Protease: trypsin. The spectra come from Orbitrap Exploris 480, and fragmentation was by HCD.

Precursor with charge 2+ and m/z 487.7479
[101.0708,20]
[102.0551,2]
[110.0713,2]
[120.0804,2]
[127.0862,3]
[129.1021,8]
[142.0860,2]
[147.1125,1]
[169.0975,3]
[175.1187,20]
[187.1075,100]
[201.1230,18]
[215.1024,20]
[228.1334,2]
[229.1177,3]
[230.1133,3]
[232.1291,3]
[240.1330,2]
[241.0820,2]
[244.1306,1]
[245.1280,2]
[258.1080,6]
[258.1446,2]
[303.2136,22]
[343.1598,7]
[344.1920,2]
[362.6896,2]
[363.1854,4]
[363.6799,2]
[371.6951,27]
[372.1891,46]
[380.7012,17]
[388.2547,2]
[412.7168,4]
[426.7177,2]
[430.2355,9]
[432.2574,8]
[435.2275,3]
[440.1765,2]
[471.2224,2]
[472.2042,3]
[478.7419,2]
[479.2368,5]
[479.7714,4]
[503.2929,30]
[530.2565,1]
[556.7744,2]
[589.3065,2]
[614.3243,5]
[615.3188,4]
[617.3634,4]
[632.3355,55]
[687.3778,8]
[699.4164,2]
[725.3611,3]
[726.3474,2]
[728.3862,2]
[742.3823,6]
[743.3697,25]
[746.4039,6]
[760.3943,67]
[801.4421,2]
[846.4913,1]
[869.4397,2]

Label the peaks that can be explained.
{"175.1187": "y(1)+", "303.2136": "y(2)+", "432.2574": "y(3)+", "503.2929": "y(4)+", "632.3355": "y(5)+", "760.3943": "y(6)+", "380.7012": "y(6)++", "430.2355": "y(7)++", "215.1024": "b(2)+", "343.1598": "b(3)+", "472.2042": "b(4)+", "614.3243": "y(5)-H2O+", "742.3823": "y(6)-H2O+", "743.3697": "y(6)-NH3+", "371.6951": "y(6)-H2O++", "372.1891": "y(6)-NH3++", "187.1075": "a(2)+", "478.7419": "prec-H2O++", "479.2368": "prec-NH3++", "228.1334": "internal-VQ", "230.1133": "internal-QE-CO", "240.1330": "internal-EK-H2O", "258.1080": "internal-QE", "258.1446": "internal-EK", "101.0708": "Q immonium", "102.0551": "E immonium"}

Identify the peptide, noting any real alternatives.
DVQEAEKR 99%